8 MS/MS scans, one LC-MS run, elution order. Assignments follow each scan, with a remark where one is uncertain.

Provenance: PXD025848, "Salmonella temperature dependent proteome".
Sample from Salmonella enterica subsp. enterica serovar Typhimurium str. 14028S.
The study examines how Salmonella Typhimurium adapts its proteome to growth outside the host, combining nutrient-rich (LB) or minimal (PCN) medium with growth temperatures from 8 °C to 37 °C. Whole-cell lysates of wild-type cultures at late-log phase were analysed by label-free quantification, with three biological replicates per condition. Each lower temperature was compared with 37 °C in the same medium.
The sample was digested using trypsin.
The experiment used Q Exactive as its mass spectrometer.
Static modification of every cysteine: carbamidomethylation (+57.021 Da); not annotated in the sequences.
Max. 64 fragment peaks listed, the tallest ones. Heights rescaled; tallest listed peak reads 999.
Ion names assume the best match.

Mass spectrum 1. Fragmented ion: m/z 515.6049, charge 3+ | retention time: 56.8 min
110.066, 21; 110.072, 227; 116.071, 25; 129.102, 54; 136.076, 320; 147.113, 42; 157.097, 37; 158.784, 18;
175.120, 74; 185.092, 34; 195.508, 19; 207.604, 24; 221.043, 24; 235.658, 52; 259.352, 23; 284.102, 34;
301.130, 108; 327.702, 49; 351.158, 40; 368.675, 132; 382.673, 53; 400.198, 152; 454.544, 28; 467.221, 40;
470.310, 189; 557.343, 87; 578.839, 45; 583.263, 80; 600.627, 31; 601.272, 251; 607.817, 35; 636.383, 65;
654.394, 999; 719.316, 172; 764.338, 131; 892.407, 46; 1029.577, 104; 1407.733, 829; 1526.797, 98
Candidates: no peptide assigned
Part of the spectrum fits: YHVSNYQPSPVVR [z=3] - 175.120 y1, 301.130 b2, 400.198 b3, 470.310 y4, 557.343 y5, 601.272 b5, 654.394 y6, 764.338 b6

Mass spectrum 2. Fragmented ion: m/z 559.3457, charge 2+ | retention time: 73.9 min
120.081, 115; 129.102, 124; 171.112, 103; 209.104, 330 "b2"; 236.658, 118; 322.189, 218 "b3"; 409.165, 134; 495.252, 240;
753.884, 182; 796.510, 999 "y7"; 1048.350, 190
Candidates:
1. AHLPVLAIQR (55%)

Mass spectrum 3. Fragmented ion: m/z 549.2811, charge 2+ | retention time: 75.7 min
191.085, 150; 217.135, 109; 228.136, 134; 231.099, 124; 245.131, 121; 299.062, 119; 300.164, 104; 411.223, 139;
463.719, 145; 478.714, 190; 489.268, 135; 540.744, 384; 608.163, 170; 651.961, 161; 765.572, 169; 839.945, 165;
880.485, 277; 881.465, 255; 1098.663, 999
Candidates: no confident match

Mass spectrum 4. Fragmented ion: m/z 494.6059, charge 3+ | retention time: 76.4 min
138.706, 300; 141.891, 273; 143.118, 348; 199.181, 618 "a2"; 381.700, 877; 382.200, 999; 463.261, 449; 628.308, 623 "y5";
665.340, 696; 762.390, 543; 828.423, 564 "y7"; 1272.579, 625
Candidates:
1. LLADAGISLTDHQK (60%)

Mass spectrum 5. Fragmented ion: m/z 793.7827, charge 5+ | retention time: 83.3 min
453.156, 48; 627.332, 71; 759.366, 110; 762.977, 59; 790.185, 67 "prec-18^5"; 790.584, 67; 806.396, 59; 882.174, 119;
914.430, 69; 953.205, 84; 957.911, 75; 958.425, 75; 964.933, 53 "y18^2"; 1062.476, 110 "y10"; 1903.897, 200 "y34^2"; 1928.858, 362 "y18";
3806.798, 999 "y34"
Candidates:
1. GTPGQTVTWYQLRADHPKPDSLTSEHPTAEEAMDAK (60%)

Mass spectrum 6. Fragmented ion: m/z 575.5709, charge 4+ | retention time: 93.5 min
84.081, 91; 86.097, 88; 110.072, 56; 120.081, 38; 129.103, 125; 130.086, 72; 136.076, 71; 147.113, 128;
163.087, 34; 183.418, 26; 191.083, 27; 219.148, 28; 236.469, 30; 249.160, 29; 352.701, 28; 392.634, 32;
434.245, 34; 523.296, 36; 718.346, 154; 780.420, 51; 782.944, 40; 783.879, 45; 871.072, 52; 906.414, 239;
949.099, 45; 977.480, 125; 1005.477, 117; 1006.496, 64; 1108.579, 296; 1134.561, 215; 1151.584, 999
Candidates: unidentified

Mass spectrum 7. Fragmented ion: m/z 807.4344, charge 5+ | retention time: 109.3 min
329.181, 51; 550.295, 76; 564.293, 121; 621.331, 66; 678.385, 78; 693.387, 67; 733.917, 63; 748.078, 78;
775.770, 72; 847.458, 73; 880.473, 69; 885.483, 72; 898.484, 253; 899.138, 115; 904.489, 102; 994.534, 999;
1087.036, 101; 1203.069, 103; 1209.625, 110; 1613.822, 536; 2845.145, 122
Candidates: no reliable match

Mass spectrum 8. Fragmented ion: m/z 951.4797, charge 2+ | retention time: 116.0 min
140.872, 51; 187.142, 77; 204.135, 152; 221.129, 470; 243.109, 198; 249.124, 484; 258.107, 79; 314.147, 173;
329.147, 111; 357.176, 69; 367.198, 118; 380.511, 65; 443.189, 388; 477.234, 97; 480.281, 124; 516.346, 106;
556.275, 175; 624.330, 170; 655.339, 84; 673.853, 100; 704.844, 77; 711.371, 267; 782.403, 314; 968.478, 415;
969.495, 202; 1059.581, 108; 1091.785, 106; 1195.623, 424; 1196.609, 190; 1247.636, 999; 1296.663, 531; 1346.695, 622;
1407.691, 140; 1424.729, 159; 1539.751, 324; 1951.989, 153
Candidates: unassigned
Part of the spectrum fits: TFLDQTGGLWASGSLYGK [z=2] - 204.135 y2, 249.124 b2, 367.198 y3, 477.234 b4, 480.281 y4, 711.371 y7, 782.403 y8, 968.478 y9, 1296.663 y13, 1539.751 y15